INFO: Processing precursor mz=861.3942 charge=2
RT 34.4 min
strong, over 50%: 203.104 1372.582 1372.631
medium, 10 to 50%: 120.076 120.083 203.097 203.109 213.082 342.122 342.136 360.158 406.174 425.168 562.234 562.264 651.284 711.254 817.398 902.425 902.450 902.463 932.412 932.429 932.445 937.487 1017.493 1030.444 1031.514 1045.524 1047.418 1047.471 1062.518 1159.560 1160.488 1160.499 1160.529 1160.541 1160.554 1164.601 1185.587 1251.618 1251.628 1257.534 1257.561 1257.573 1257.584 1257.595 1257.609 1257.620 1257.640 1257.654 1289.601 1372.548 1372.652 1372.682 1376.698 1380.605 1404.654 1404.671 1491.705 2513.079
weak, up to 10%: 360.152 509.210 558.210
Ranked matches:
- DPEESFARDLPDFPS (99%)
Modified residues: none; Chemical formula: C76H108N18O28; Calculated mass: 1720.7580 Da; Intensity explained: 34%; Bond coverage: 11 of 14; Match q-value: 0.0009; Protein: Reticulophagy regulator 3 (RETREG3, Q86VR2); Location: 321-335; Taxon: Homo sapiens; Order taken from the database: D1-P2, A7-R8, P14-S15
Identified fragments:
1372.582	b12
203.104	y2
932.412	b8
1160.529	b10
213.082	b2
1017.493	y9
120.083	Imm-F
1380.605	y12
562.264	y5
1257.573	b11
1047.418	b9
360.158	PDF internal
1030.444	b9-NH3
1491.705	y13-H2O
1251.618	y11
1164.601	y10
342.136	b3
558.210	b5

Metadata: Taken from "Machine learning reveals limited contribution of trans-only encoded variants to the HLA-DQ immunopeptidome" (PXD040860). The origin of the sample is Homo sapiens. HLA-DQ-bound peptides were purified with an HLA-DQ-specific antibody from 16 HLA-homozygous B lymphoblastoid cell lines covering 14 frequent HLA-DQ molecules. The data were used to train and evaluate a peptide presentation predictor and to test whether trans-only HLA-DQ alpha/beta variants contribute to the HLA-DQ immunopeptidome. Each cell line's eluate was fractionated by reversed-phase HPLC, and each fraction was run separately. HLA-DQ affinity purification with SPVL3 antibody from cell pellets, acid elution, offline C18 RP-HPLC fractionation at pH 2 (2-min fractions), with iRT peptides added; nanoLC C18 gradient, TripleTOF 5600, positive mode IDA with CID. Conditions of this sample: run type: fraction series; strain: IHW09063; material: HLA-homozygous B lymphoblastoid cells; medium: RPMI with 15% fetal bovine serum and sodium pyruvate; extract: HLA-DQ-bound peptides (SPVL3 antibody affinity eluate); fraction: RP-HPLC fraction 23. No protease was added before measurement. The spectra were recorded on TripleTOF 5600.